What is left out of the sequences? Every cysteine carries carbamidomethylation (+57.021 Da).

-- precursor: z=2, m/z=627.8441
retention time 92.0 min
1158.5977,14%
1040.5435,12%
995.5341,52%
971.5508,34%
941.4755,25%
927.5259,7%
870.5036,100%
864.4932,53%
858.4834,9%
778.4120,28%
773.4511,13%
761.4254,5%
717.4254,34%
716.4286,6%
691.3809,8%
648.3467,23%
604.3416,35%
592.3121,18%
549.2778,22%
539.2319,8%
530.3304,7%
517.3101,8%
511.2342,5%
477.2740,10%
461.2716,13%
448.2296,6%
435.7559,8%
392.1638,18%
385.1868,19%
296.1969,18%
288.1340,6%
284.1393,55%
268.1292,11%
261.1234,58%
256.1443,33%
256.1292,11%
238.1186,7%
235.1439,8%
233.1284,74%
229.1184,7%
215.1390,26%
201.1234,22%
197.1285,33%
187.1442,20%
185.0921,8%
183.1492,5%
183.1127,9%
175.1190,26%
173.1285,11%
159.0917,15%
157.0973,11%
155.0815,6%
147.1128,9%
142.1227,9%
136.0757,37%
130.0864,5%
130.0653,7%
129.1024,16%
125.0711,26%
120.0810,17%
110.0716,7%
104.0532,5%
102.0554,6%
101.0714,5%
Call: ITVYSVMGGSLK [secure]
Mods: none
Formula: C56H95N13O17S
Precursor error: +3.7 ppm
Backbone bonds with an ion: 7 of 11
Neutral mass: 1253.674 Da
Residues whose order the peaks leave open: I1-T2, G8-L11
Fragment ions:
1158.5977,14% n/a
1040.5435,12% y10
995.5341,52% n/a
971.5508,34% n/a
941.4755,25% y9
927.5259,7% n/a
870.5036,100% n/a
864.4932,53% n/a
858.4834,9% n/a
778.4120,28% y8
773.4511,13% n/a
761.4254,5% n/a
717.4254,34% n/a
716.4286,6% n/a
691.3809,8% y7
648.3467,23% n/a
604.3416,35% n/a
592.3121,18% y6
549.2778,22% n/a
539.2319,8% n/a
530.3304,7% n/a
517.3101,8% n/a
511.2342,5% n/a
477.2740,10% b4
461.2716,13% y5
448.2296,6% n/a
435.7559,8% n/a
392.1638,18% n/a
385.1868,19% n/a
296.1969,18% b3-18
288.1340,6% n/a
284.1393,55% n/a
268.1292,11% n/a
261.1234,58% n/a
256.1443,33% n/a
256.1292,11% n/a
238.1186,7% n/a
235.1439,8% n/a
233.1284,74% n/a
229.1184,7% n/a
215.1390,26% b2
201.1234,22% n/a
197.1285,33% b2-18
187.1442,20% a2
185.0921,8% n/a
183.1492,5% n/a
183.1127,9% n/a
175.1190,26% n/a
173.1285,11% n/a
159.0917,15% n/a
157.0973,11% n/a
155.0815,6% n/a
147.1128,9% y1
142.1227,9% n/a
136.0757,37% imm. Y
130.0864,5% y1-17
130.0653,7% n/a
129.1024,16% y1-18
125.0711,26% n/a
120.0810,17% n/a
110.0716,7% n/a
104.0532,5% imm. M
102.0554,6% n/a
101.0714,5% n/a
Another precursor seems to contribute: PYMFISTQIR (2+, m/z 628.33): y1 = 175.1190, b2 = 261.1234, b3 = 392.1638, y4 = 517.3101, b4 = 539.2319, y5 = 604.3416, y6 = 717.4254, y7 = 864.4932, y8 = 995.5341, y9 = 1158.5977

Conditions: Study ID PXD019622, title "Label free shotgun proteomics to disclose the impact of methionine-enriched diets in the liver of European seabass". Sample origin: Dicentrarchus labrax. The sample: material: liver; time: 85 days of feeding. Digestion protease: trypsin. The spectra were recorded on Q Exactive.